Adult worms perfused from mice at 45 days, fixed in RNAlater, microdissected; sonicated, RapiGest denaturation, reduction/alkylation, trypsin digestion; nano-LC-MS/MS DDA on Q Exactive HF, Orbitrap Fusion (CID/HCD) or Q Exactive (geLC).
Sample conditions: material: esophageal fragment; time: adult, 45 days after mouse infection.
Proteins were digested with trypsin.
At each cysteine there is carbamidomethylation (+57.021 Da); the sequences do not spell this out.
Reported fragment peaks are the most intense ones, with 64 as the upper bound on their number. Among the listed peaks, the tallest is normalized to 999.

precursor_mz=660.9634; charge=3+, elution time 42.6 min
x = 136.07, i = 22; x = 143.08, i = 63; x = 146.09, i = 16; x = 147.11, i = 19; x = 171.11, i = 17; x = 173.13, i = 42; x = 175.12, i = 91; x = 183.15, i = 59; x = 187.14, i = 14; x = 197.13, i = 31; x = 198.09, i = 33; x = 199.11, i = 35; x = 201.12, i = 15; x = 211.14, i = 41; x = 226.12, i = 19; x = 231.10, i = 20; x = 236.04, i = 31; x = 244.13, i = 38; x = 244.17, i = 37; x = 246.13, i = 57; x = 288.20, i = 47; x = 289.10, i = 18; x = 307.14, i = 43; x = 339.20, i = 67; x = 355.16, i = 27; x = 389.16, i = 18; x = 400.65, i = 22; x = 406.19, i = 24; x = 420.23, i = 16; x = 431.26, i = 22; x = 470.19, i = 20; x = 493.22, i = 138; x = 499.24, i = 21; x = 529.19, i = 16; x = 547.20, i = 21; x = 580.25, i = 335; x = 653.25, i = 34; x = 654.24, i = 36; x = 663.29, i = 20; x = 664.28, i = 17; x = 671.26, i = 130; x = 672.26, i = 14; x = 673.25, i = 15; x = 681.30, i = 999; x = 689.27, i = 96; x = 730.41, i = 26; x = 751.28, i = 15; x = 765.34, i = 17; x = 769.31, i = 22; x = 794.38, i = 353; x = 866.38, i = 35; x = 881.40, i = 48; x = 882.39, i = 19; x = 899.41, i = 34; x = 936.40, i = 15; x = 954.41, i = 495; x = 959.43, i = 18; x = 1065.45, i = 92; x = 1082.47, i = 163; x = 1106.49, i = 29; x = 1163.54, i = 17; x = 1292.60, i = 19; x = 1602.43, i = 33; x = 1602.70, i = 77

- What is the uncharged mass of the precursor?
  Using (m/z − 1.00728) × 3, the mass is 1979.868 Da.

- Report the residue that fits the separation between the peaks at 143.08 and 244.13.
  The residue mass of threonine (T) is 101.05, which matches the gap of 101.05.

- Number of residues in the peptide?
  18 residues.

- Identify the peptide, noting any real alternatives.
  1) AATEDNSPIQCITSSCAR [almost certain, 99%]

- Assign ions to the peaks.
  y6 (681.30), y8 (954.41), y7 (794.38), y5 (580.25), y9 (1082.47), y4 (493.22), b7-H2O (671.26), b7 (689.27), y9-NH3 (1065.45), y1 (175.12), int PIQ (339.20), b2 (143.08), int PI-CO (183.15), b9-H2O (881.40), int PI (211.14), b3 (244.13), b9 (899.41), b4-H2O (355.16), y3 (406.19), b8-NH3 (769.31), int PIQC (499.24), int TE (231.10), y6-H2O (663.29), b5-H2O (470.19), y11 (1292.60), b3-H2O (226.12), b9-NH3 (882.39), int QC (289.10), y3-NH3 (389.16), y6-NH3 (664.28), y8-H2O (936.40)

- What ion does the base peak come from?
  At m/z 681.30: y6, corresponding to the last 6 residues (TSSCAR), charge 1+.

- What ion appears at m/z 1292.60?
  The ion observed at m/z 1292.60 is y11. It represents the last 11 residues (PIQCITSSCAR), charge 1+.

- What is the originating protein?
  TROVE domain-containing protein (A0A5K4F375), residues 2323 to 2340 (shared; other genes: 2).